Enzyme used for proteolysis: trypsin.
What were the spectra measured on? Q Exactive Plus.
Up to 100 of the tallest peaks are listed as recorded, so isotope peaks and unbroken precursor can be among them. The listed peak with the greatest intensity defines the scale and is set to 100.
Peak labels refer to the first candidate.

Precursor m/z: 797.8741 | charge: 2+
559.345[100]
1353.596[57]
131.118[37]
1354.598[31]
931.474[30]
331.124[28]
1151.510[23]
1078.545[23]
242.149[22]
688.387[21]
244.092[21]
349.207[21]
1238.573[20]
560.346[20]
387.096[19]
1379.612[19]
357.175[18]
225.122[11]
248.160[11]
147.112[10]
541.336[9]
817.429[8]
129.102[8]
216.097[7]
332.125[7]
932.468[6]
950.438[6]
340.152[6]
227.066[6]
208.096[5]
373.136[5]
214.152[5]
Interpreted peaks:
147.112  y1
248.160  y2
349.207  y3
559.345  y5
688.387  y6
817.429  y7
931.474  y8
1078.545  y9
1238.573  y10
1353.596  y11
242.149  b2
357.175  b3
129.102  y1-18
541.336  y5-18
225.122  b2-17
340.152  b3-17
214.152  a2
216.097  int(QD-28)
244.092  int(QD)
373.136  int(NEE)
560.346  y5 iso1
1354.598  y11 iso1
ID: IQDC[+57.0215]FNEEPLTTK
Reliability: 99%
Modifications: carbamidomethylation on C4
Formula: C68H107N17O25S
Precursor error: -0.5 ppm
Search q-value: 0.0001
Stretches of unproven order: I1-Q2, P9-L10